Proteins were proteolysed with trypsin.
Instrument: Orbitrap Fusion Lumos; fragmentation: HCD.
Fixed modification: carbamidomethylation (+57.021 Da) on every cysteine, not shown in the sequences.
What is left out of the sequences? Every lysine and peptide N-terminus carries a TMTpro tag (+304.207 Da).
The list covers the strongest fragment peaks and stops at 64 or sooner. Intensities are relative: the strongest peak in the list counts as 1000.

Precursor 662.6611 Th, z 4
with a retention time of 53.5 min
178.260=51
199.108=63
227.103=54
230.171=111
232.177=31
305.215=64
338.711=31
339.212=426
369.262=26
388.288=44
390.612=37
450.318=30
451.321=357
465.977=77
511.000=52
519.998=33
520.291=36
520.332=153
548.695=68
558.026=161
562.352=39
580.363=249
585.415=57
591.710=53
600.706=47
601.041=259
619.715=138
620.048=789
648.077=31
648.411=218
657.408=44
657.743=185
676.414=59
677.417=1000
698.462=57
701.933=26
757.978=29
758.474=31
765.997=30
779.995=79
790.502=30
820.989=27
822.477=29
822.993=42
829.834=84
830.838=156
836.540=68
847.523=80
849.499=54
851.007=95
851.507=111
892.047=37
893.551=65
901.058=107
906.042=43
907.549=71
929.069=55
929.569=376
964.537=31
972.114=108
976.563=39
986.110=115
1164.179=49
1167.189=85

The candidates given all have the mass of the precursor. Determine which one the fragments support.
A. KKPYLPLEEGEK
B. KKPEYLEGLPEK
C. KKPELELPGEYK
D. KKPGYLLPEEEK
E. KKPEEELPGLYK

B fits best.

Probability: 0.99
Matched peaks:
  199.11 int PE-CO
  227.10 int PE
  305.22 tag ion
  339.21 y3++
  369.26 b1++
  390.61 b2+++
  451.32 y1
  465.98 b4+++
  520.33 b5+++
  558.03 b6+++
  562.35 y2-H2O
  580.36 y2
  585.42 b2++
  601.04 b7+++
  620.05 b8+++
  657.74 b9+++
  677.42 y3
  698.46 b4++
  780.00 b5++
  790.50 y4
  836.54 b6++
  847.52 y5
  892.05 b7-H2O++
  901.06 b7++
  929.57 b8++
  976.56 y6
  986.11 b9++